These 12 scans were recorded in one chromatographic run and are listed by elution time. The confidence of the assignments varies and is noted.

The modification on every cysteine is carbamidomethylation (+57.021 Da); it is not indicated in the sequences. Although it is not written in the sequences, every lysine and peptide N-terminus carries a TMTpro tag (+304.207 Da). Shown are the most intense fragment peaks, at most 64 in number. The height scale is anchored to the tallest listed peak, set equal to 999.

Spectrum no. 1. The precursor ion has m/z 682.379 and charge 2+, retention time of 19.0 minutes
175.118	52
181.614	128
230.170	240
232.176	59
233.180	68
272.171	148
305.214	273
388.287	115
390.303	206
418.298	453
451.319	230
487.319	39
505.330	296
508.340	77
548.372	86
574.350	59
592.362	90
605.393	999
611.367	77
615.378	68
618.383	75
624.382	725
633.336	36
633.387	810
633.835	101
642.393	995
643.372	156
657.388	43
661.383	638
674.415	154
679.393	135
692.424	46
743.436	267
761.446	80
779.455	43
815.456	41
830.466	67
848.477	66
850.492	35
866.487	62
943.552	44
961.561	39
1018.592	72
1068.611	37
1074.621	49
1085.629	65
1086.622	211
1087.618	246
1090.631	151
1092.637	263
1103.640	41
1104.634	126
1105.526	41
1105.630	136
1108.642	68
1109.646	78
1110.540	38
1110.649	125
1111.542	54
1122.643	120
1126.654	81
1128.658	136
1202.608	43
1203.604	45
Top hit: LSSS(+79.97)PGK, 90% / LSS(+79.97)SPGK, 5%
Positional isomers that this scan does not fully resolve.
Monoisotopic mass: 1362.7405 Da; Source protein: Activated CDC42 kinase 1 (TNK2, Q07912); Species: Homo sapiens; Precursor neutral mass: 1362.743 Da
Annotation for the first candidate:
mz,ion
451.319,y1
508.340,y2
605.393,y3
418.298,b1
505.330,b2
592.362,b3
674.415,y4-H3PO4
761.446,y5-H3PO4
848.477,y6-H3PO4
487.319,b2-H2O
574.350,b3-H2O
661.383,b4-H3PO4
815.456,b6-H3PO4
390.303,a1
633.387,precursor-H3PO4++
305.214,whole tag

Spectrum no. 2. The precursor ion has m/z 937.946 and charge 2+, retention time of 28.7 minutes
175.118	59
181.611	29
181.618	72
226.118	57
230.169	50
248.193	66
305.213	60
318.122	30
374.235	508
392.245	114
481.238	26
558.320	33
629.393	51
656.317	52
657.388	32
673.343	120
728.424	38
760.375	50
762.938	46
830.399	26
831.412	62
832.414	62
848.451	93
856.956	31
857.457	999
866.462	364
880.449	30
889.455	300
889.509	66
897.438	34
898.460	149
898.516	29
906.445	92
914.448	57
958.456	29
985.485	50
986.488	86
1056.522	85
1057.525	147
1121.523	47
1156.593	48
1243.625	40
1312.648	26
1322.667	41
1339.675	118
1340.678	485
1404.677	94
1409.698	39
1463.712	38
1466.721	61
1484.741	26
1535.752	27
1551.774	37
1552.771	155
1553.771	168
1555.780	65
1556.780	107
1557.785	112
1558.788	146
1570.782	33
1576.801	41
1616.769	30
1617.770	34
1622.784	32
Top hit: SPS(+79.97)VAAM(+15.99)ASPQLCR, 45% / S(+79.97)PSVAAM(+15.99)ASPQLCR, 45%
Positional isomers that this scan does not fully resolve.
Source protein: Isoform 2 of 3-mercaptopyruvate sulfurtransferase (MPST, P25325-2); Species: Homo sapiens; Precursor neutral mass: 1873.877 Da
Annotation for the first candidate:
mz,ion
175.118,y1
673.343,y5
760.375,y6
831.412,y7
392.245,b1
897.438,b6
318.122,y2-NH3
656.317,y5-NH3
914.448,y8-CH4SO
985.485,y9-CH4SO
1056.522,y10-CH4SO
558.320,b3-H3PO4
657.388,b4-H3PO4
728.424,b5-H3PO4
305.213,whole tag
832.414,y7 isotope

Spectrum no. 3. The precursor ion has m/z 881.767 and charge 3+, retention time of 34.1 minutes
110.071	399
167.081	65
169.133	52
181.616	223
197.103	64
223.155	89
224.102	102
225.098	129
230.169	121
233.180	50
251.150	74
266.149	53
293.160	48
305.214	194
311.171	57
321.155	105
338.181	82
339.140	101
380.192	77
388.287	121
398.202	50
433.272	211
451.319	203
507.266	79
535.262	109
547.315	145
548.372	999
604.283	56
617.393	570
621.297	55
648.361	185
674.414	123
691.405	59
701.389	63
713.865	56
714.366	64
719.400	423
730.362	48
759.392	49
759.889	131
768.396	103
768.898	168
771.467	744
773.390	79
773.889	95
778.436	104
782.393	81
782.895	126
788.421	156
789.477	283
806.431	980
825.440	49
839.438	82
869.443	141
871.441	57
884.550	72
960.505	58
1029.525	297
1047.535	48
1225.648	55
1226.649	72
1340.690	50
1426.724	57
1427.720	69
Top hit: QNTASPGSPVNS(+79.97)HLPGS(+79.97)PK, 80% / QNTASPGS(+79.97)PVNSHLPGS(+79.97)PK, 20%
Positional isomers that this scan does not fully resolve.
Source protein: PH and SEC7 domain-containing protein 4 (PSD4, Q8NDX1); Species: Homo sapiens; Precursor neutral mass: 2642.279 Da
Annotation for the first candidate:
mz,ion
451.319,y1
548.372,y2
869.443,y5
433.272,b1
547.315,b2
648.361,b3
719.400,b4
806.431,b5
960.505,b7
1047.535,b8
617.393,y3-H3PO4
674.414,y4-H3PO4
771.467,y5-H3PO4
884.550,y6-H3PO4
701.389,b4-H2O
788.421,b5-H2O
1029.525,b8-H2O
1225.648,b10-H2O
1426.724,b12-H3PO4
782.393,b13-H3PO4++
691.405,a4
778.436,a5
223.155,int. HL-CO
251.150,int. HL
311.171,int. PVN
398.202,int. SPVN
110.071,H immonium
305.214,whole tag
782.895,b13-H3PO4++ isotope
1226.649,b10-H2O isotope
1427.720,b12-H3PO4 isotope

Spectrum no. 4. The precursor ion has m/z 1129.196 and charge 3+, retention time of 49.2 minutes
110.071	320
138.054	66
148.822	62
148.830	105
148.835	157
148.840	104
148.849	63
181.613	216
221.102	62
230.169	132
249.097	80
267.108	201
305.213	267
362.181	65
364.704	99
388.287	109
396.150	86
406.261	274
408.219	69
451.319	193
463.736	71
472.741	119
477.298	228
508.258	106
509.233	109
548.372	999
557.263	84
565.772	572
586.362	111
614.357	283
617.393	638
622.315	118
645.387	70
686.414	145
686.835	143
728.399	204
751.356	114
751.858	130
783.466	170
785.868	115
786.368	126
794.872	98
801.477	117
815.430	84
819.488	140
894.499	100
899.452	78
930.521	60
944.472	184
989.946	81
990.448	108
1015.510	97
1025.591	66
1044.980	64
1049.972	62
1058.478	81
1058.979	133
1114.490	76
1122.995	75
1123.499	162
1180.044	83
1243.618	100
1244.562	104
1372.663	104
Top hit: TAHNSEADLEESFNEHELEPSS(+79.97)PK, 95%
Monoisotopic mass: 3384.5644 Da; Source protein: PHD finger protein 6 (PHF6, Q8IWS0); Species: Homo sapiens; Precursor neutral mass: 3384.566 Da
Annotation:
mz,ion
451.319,y1
548.372,y2
899.452,y5
406.261,b1
477.298,b2
614.357,b3
728.399,b4
364.704,b4++
815.430,b5
408.219,b5++
944.472,b6
472.741,b6++
1015.510,b7
508.258,b7++
565.772,b8++
1243.618,b9
622.315,b9++
1372.663,b10
686.835,b10++
751.356,b11++
794.872,b12++
989.946,b15++
1058.478,b16++
1122.995,b17++
617.393,y3-H3PO4
801.477,y5-H3PO4
930.521,y6-H3PO4
463.736,b6-H2O++
557.263,b8-NH3++
785.868,b12-H2O++
1049.972,b16-NH3++
1114.490,b17-NH3++
586.362,a3
249.097,int. EH-H2O
267.108,int. EH
396.150,int. EHE
509.233,int. EHEL
110.071,H immonium
305.213,whole tag
751.858,b11++ isotope
786.368,b12-H2O++ isotope
990.448,b15++ isotope
1058.979,b16++ isotope
1123.499,b17++ isotope

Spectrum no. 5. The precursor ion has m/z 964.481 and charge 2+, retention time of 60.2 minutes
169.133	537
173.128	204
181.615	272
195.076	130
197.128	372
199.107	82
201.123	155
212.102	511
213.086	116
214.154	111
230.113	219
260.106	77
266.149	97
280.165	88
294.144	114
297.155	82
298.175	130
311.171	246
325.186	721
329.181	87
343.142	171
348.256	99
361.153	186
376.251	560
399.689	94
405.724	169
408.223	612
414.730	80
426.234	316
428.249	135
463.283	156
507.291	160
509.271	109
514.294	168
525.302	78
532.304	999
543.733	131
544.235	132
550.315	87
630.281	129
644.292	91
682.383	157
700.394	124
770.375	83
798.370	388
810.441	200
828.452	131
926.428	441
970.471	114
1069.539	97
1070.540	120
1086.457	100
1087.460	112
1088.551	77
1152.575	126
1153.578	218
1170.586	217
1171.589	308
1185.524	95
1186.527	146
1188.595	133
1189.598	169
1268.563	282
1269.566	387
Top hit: ASS(+79.97)PAQCVTPVQTVV, 99%
Monoisotopic mass: 1926.9447 Da; Source protein: Phosphatidylinositol-3,5-bisphosphate 3-phosphatase MTMR2 (MTMR2, Q13614); Species: Homo sapiens; Precursor neutral mass: 1926.947 Da
Annotation:
mz,ion
376.251,b1
463.283,b2
630.281,b3
798.370,b5
926.428,b6
1086.457,b7
1185.524,b8
428.249,y4-H2O
532.304,b3-H3PO4
700.394,b5-H3PO4
828.452,b6-H3PO4
1188.595,b9-H3PO4
1268.563,b9-H2O
348.256,a1
770.375,a5
280.165,int. VTP-H2O
297.155,int. PAQ
298.175,int. VTP
311.171,int. VQT-H2O
325.186,int. PVQ
329.181,int. VQT
343.142,int. CVT-H2O
361.153,int. CVT
426.234,int. TPVQ
525.302,int. PVQTV
1087.460,b7 isotope
1189.598,b9-H3PO4 isotope
1269.566,b9-H2O isotope

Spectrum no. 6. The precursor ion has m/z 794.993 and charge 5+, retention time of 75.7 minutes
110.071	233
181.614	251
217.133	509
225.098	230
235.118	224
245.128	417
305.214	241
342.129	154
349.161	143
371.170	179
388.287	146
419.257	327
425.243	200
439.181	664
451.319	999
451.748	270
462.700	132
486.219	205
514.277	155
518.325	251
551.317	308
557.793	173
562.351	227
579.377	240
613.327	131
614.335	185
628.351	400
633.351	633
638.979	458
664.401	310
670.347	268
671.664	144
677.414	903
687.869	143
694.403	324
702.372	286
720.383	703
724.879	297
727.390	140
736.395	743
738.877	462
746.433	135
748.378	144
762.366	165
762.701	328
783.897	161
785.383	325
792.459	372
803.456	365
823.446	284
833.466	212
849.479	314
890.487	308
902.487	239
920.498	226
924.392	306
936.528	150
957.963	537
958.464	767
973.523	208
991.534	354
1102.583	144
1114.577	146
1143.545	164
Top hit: NVDSLSAPHNHPPEDPFGSVPFISHSGS(+79.97)PEK, 99%
Monoisotopic mass: 3969.9184 Da; Source protein: BMP-2-inducible protein kinase (BMP2K, Q9NSY1); Species: Homo sapiens; Precursor neutral mass: 3969.929 Da
Annotation:
mz,ion
451.319,y1
677.414,y3
785.383,y11++
419.257,b1
518.325,b2
633.351,b3
720.383,b4
833.466,b5
920.498,b6
991.534,b7
613.327,b9++
670.347,b10++
738.877,b11++
957.963,b15++
638.979,b15+++
562.351,y2-H2O
746.433,y4-H3PO4
803.456,y5-H3PO4
890.487,y6-H3PO4
486.219,y6-NH3++
514.277,y7-H3PO4++
1114.577,y8-H3PO4
557.793,y8-H3PO4++
614.335,y9-H3PO4++
687.869,y10-H3PO4++
736.395,y11-H3PO4++
702.372,b4-H2O
902.487,b6-H2O
973.523,b7-H2O
1143.545,b19-NH3++
217.133,int. PF-CO
225.098,int. SH
235.118,int. PH
245.128,int. PF
342.129,int. PED
349.161,int. PHN
439.181,int. PPED
110.071,H immonium
305.214,whole tag
958.464,b15++ isotope

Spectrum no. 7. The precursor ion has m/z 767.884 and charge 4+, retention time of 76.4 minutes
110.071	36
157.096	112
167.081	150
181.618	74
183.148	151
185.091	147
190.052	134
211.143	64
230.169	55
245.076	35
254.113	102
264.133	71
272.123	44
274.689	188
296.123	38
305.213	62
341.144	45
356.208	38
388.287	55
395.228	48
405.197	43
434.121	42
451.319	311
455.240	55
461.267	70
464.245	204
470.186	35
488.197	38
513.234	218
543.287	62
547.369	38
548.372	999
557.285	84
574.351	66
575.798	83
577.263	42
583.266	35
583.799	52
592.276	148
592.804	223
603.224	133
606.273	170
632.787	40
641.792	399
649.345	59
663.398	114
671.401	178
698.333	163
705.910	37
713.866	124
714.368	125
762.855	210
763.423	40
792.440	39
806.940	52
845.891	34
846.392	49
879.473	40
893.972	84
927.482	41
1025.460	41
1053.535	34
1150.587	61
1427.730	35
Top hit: SS(+79.97)LHTDWALEPSPLPSSSEDPK, 50% / S(+79.97)SLHTDWALEPSPLPSSSEDPK, 45%
Positional isomers that this scan does not fully resolve.
Source protein: Rho GTPase-activating protein 22 (ARHGAP22, Q7Z5H3); Species: Homo sapiens; Precursor neutral mass: 3067.507 Da
Annotation for the first candidate:
mz,ion
451.319,y1
548.372,y2
274.689,y2++
663.398,y3
792.440,y4
879.473,y5
1053.535,y7
1150.587,y8
575.798,y8++
893.972,y14++
405.197,b4++
1025.460,b6
513.234,b6++
606.273,b7++
641.792,b8++
698.333,b9++
762.855,b10++
461.267,b2-H3PO4
574.351,b3-H3PO4
356.208,b4-H3PO4++
927.482,b6-H3PO4
464.245,b6-H3PO4++
557.285,b7-H3PO4++
592.804,b8-H3PO4++
632.787,b8-H2O++
649.345,b9-H3PO4++
713.866,b10-H3PO4++
845.891,b12-H2O++
157.096,int. PS-CO
167.081,int. PS-H2O
183.148,int. PL-CO
185.091,int. PS
211.143,int. PL
245.076,int. ED
254.113,int. PSS-H2O
272.123,int. PSS
395.228,int. PSPL
488.197,int. PSSSE
603.224,int. PSSSED
110.071,H immonium
305.213,whole tag
714.368,b10-H3PO4++ isotope
846.392,b12-H2O++ isotope

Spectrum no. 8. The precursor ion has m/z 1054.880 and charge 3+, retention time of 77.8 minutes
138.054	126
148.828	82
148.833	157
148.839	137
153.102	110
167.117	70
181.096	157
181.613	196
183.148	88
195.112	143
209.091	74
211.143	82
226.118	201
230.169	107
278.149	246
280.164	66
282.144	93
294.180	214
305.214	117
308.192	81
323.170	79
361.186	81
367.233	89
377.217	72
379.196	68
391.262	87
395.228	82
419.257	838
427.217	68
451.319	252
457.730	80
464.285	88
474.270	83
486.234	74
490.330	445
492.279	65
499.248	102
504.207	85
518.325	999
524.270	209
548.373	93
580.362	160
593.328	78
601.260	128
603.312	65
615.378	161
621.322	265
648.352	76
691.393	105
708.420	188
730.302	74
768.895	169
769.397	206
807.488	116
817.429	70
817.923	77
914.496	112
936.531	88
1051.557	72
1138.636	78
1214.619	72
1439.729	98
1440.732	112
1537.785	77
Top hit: NVPPPSIEPLT(+79.97)PPPQYDEVQEK, 80% / NVPPPS(+79.97)IEPLTPPPQYDEVQEK, 20%
Positional isomers that this scan does not fully resolve.
Source protein: Transmembrane protein 51 (TMEM51, Q9NW97); Species: Homo sapiens; Precursor neutral mass: 3161.618 Da
Annotation for the first candidate:
mz,ion
451.319,y1
580.362,y2
708.420,y3
807.488,y4
936.531,y5
1051.557,y6
1214.619,y7
1439.729,y9
768.895,y10++
817.429,y11++
419.257,b1
518.325,b2
615.378,b3
1138.636,b8
691.393,y3-NH3
391.262,a1
490.330,a2
167.117,int. PP-CO
183.148,int. PL-CO
195.112,int. PP
211.143,int. PL
226.118,int. PQ
282.144,int. PPS
294.180,int. VPP
323.170,int. PPQ
379.196,int. PPPS
395.228,int. PPSI
427.217,int. PSIE
486.234,int. PPQY
492.279,int. PPPSI
504.207,int. PQYD
524.270,int. PPSIE
601.260,int. PPQYD
621.322,int. PPPSIE
730.302,int. PPQYDE
305.214,whole tag
769.397,y10++ isotope
817.923,y11++ isotope
1440.732,y9 isotope

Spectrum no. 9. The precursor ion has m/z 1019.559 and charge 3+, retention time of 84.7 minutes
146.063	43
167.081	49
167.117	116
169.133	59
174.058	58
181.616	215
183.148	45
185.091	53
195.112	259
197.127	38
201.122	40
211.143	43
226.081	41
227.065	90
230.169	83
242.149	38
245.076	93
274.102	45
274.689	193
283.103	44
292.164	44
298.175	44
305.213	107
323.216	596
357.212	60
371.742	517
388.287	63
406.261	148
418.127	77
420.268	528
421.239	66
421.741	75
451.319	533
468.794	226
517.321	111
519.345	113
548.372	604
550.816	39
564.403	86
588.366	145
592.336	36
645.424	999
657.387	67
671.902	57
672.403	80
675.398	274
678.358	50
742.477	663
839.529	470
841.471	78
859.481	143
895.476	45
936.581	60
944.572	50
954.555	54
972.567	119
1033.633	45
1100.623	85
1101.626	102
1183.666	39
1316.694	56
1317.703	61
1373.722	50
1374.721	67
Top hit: TLSS(+79.97)PSLQTDGIAATPVPPPPPPK, 55% / TLS(+79.97)SPSLQTDGIAATPVPPPPPPK, 35% / TLSSPS(+79.97)LQTDGIAATPVPPPPPPK, 10%
Positional isomers that this scan does not fully resolve.
Source protein: Dedicator of cytokinesis protein 5 (DOCK5, Q9H7D0); Species: Homo sapiens; Precursor neutral mass: 3055.655 Da
Annotation for the first candidate:
mz,ion
451.319,y1
548.372,y2
274.689,y2++
645.424,y3
323.216,y3++
742.477,y4
371.742,y4++
839.529,y5
420.268,y5++
936.581,y6
468.794,y6++
1033.633,y7
517.321,y7++
406.261,b1
519.345,b2
657.387,y10-NH3++
588.366,b3-H2O
675.398,b4-H3PO4
859.481,b6-H3PO4
972.567,b7-H3PO4
1100.623,b8-H3PO4
1316.694,b10-H3PO4
1373.722,b11-H3PO4
167.081,int. PS-H2O
167.117,int. PP-CO
169.133,int. PV-CO
185.091,int. PS
195.112,int. PP
197.127,int. PV
201.122,int. LS
242.149,int. LQ
274.102,int. TDG
292.164,int. PPP
298.175,int. PSL
357.212,int. IAAT
305.213,whole tag
1101.626,b8-H3PO4 isotope
1317.703,b10-H3PO4 isotope
1374.721,b11-H3PO4 isotope

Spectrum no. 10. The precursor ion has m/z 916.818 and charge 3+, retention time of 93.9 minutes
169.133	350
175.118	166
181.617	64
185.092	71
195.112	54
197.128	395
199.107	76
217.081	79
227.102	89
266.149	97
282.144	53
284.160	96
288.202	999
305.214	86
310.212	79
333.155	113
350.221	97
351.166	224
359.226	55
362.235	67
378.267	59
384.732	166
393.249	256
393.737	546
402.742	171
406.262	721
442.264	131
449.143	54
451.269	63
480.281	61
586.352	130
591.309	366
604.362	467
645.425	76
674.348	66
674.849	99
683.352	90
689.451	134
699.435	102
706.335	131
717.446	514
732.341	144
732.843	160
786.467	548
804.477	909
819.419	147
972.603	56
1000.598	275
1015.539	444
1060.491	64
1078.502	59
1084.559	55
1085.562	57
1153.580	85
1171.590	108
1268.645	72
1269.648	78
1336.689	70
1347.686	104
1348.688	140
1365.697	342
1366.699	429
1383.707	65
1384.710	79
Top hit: TPTISPVITAPPSS(+79.97)PVLDTSDIR, 90% / TPTISPVITAPPS(+79.97)SPVLDTSDIR, 5%
Positional isomers that this scan does not fully resolve.
Monoisotopic mass: 2747.4319 Da; Source protein: Protein bicaudal D homolog 1 (BICD1, Q96G01); Species: Homo sapiens; Precursor neutral mass: 2747.432 Da
Annotation for the first candidate:
mz,ion
175.118,y1
288.202,y2
591.309,y5
706.335,y6
819.419,y7
1015.539,y9
732.341,y13++
406.262,b1
604.362,b3
717.446,b4
804.477,b5
1000.598,b7
1084.559,y10-H3PO4
1171.590,y11-H3PO4
1268.645,y12-H3PO4
1365.697,y13-H3PO4
683.352,y13-H3PO4++
586.352,b3-H2O
699.435,b4-H2O
786.467,b5-H2O
378.267,a1
689.451,a4
972.603,a7
169.133,int. PV-CO
185.092,int. SP
195.112,int. PP
197.128,int. PV
199.107,int. PT
217.081,int. DT
266.149,int. APP
282.144,int. PPS
284.160,int. SPV
310.212,int. PVI
449.143,int. PPSS(+79.97)
305.214,whole tag
732.843,y13++ isotope
1085.562,y10-H3PO4 isotope
1269.648,y12-H3PO4 isotope
1366.699,y13-H3PO4 isotope

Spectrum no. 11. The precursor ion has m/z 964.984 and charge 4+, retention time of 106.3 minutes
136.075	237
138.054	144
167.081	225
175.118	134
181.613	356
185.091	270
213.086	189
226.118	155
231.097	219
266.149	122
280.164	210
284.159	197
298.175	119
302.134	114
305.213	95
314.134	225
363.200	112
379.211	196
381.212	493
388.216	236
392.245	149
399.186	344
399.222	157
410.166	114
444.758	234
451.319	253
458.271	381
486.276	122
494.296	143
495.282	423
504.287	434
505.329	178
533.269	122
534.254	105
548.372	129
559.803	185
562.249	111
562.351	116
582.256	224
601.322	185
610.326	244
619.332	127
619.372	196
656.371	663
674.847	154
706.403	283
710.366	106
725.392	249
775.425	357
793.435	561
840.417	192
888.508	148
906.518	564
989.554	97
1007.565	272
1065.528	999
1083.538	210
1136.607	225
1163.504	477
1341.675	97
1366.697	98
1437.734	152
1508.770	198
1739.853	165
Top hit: SLGGSSLTETEAAPSLTLPSVDYIPQDS(+79.97)PTPSVR, 99%
Monoisotopic mass: 3855.8992 Da; Source protein: Uncharacterized protein C6orf132 (C6orf132, Q5T0Z8); Species: Homo sapiens; Precursor neutral mass: 3855.907 Da
Annotation:
mz,ion
175.118,y1
458.271,y4
280.164,y5++
656.371,y6
1163.504,y10
582.256,y10++
392.245,b1
505.329,b2
562.351,b3
619.372,b4
706.403,b5
793.435,b6
906.518,b7
1007.565,b8
1136.607,b9
1366.697,b11
1437.734,b12
1508.770,b13
725.392,y7-H3PO4
363.200,y7-H3PO4++
840.417,y8-H3PO4
1065.528,y10-H3PO4
533.269,y10-H3PO4++
1341.675,y12-H3PO4
1739.853,y16-H3PO4
775.425,b6-H2O
888.508,b7-H2O
989.554,b8-H2O
167.081,int. PS-H2O
185.091,int. PS
213.086,int. TE-H2O
226.118,int. PQ
231.097,int. TE
266.149,int. PSV-H2O
284.159,int. PSV
298.175,int. PSL
302.134,int. TEA
399.186,int. PSVD
399.222,int. PSLT
562.249,int. PSVDY
136.075,Y immonium
305.213,whole tag

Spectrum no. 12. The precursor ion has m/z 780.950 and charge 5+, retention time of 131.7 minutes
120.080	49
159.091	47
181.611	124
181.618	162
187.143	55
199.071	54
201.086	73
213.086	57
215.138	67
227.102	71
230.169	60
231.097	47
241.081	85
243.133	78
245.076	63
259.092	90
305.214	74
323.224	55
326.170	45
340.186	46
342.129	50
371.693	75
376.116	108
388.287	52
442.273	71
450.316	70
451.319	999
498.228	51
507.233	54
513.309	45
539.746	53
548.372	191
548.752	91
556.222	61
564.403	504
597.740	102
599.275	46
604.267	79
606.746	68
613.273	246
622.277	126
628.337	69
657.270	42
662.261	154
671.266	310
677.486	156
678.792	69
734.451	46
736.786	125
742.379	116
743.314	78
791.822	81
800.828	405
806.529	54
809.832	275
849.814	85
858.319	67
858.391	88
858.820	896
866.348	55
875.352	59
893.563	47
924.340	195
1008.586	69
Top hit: HADNS(+79.97)SDTEMEDMIAEETLEEMDSELLK, 55% / HADNSS(+79.97)DTEMEDMIAEETLEEMDSELLK, 40%
Positional isomers that this scan does not fully resolve.
Source protein: Polyhomeotic-like protein 3 (PHC3, Q8NDX5); Species: Homo sapiens; Precursor neutral mass: 3899.714 Da
Annotation for the first candidate:
mz,ion
451.319,y1
564.403,y2
677.486,y3
806.529,y4
893.563,y5
1008.586,y6
442.273,b1
513.309,b2
628.337,b3
742.379,b4
371.693,b4++
556.222,b7++
606.746,b8++
671.266,b9++
736.786,b10++
858.820,b12++
924.340,b13++
507.233,b7-H3PO4++
597.740,b8-H2O++
622.277,b9-H3PO4++
662.261,b9-H2O++
809.832,b12-H3PO4++
849.814,b12-H2O++
875.352,b13-H3PO4++
187.143,int. TL-CO
201.086,int. AE
213.086,int. TE-H2O
215.138,int. TL
231.097,int. TE
241.081,int. EE-H2O
243.133,int. LE
245.076,int. ED
259.092,int. EE
376.116,int. MED
305.214,whole tag

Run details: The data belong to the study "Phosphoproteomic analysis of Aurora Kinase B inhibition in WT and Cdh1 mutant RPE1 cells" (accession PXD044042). This sample is of Homo sapiens origin. Urea lysis, reduction/alkylation, LysC/trypsin digestion, TMT16 labelling, pooling, Fe-NTA phosphopeptide enrichment, StageTip desalting; hrMS2 on Orbitrap Eclipse (flow-through fractionated by basic reverse phase for RTS-SPS-MS3). The sample was digested using trypsin. Fragmentation: HCD; instrument: Orbitrap Eclipse.